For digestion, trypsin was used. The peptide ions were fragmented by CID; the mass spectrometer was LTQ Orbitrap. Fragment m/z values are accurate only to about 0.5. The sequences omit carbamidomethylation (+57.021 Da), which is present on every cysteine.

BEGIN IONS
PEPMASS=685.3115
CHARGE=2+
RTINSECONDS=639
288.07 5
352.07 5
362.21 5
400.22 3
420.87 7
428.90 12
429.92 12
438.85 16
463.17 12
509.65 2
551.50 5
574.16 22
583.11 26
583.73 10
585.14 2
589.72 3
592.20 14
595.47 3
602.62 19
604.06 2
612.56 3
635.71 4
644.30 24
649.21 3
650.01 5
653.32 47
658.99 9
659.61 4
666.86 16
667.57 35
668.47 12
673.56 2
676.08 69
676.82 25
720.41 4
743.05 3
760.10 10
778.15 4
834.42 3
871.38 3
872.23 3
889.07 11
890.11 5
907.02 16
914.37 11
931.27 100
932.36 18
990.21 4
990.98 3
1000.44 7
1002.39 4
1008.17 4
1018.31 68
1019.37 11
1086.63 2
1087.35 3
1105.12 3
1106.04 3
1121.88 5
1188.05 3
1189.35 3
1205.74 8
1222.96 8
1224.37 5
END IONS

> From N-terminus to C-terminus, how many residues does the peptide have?
It contains 12 residues.

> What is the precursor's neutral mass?
1368.608 Da; that is (m/z − 1.00728) times 2.

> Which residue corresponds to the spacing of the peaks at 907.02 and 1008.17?
The two peaks differ by 101.15; this matches threonine (T), residue mass 101.05.

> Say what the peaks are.
y8: 931.27
precursor-H2O++: 676.08
y10++: 583.11
y5-H2O or y10-H2O++: 574.16
y11-H2O++: 602.62
y8 13C: 932.36
b8: 907.02
b4: 438.85
y5: 592.20
y4: 463.17
y8-NH3: 914.37
b8-H2O: 889.07
b7-H2O: 760.10
b4-H2O: 420.87
b6: 650.01
y3: 362.21
y9: 1002.39
b9-H2O: 990.21
b7: 778.15
b9: 1008.17
y7: 834.42

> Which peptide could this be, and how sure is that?
1) FGM[+31.9898]APNQETNTK: probable, 90%